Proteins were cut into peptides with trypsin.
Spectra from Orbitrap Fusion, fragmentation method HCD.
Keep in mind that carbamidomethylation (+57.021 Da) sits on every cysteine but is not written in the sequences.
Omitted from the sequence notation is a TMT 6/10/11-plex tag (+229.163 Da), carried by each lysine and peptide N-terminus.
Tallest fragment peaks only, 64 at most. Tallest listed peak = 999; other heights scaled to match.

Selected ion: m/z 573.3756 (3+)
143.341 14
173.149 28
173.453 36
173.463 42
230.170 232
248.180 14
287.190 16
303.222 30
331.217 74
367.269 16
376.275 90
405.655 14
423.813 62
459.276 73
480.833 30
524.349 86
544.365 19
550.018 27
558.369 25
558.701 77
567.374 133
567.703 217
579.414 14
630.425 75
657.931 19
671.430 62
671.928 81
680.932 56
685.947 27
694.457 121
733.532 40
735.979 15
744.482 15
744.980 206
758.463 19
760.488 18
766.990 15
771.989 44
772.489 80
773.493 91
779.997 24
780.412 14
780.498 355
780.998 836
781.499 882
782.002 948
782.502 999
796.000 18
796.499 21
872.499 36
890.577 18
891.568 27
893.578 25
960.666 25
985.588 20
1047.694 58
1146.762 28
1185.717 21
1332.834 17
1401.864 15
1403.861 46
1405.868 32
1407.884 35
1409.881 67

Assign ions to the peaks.
y1+ +K 376.275 | y2+ +K 733.532 | y2++ 367.269 | y3++ +L 423.813 | y4+ +N 960.666 | y4++ 480.833 | y5+ +S 1047.694 | y5++ 524.349 | y6+ +V 1146.762 | y7++ +L 630.425 | y8++ +Q 694.457 | b1+ +T 331.217 | b2+ +Q 459.276 | b4+ +LV 671.430 | b5+ +S 758.463 | b6+ +N 872.499 | b7+ +L 985.588 | b8++ +K 671.928 | y8-NH3++ 685.947 | a1+ 303.222 | a3+ 544.365 | p-H2O+++ 567.374 | p-NH3+++ 567.703 | intact tag 230.170

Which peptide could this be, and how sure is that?
TQLVSNLKK
Assignment confidence: firm
Alternatives: none found

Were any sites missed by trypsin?
Count: 1. Location: after K8.

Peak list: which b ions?
b1, b2, b4, b5, b6, b7 and b8.

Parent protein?
Aspartate aminotransferase, mitochondrial (GOT2, P00505), residues 356 to 364.